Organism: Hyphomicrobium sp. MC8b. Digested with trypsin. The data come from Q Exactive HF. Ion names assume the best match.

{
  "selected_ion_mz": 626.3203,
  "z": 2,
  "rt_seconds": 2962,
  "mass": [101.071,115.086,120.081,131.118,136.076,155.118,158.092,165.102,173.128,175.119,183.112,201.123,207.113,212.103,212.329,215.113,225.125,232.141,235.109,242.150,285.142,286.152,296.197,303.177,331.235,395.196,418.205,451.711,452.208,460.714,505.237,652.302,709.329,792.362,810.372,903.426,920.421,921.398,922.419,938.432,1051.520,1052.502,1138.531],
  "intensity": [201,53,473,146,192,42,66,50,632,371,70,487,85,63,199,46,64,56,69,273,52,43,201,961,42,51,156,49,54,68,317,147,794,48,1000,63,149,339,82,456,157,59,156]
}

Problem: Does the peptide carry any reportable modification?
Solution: No, none to report.

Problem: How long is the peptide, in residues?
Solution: Number of residues: 12.

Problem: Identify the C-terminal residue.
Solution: R, that is, arginine.

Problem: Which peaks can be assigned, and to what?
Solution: 175.119 (y1 +R); 232.141 (y2 +G); 303.177 (y3 +A); 418.205 (y4 +D); 505.237 (y5 +S); 652.302 (y6 +F); 709.329 (y7 +G); 810.372 (y8 +T); 938.432 (y9 +Q); 1051.520 (y10 +I); 1138.531 (y11 +S); 201.123 (b2 +LS); 158.092 (y1-NH3); 215.113 (y2-NH3); 286.152 (y3-NH3); 792.362 (y8-H2O); 920.421 (y9-H2O); 921.398 (y9-NH3); 460.714 (y9-H2O^2); 183.112 (b2-H2O); 296.197 (b3-H2O); 173.128 (a2); 207.113 (internal FS-CO); 235.109 (internal FS); 242.150 (internal IQ); 101.071 (immonium Q); 120.081 (immonium F)

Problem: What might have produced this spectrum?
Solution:
* LSIQTGFSDAGR (0.99)

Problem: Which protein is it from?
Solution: Phosphoenolpyruvate carboxylase (SAMN04488557_3110, A0A1I7NRU6, Hyphomicrobium facile), residues 503 to 514; it is shared, with other genes numbering 1.

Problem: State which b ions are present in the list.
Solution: b2.

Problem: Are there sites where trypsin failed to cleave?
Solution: Zero.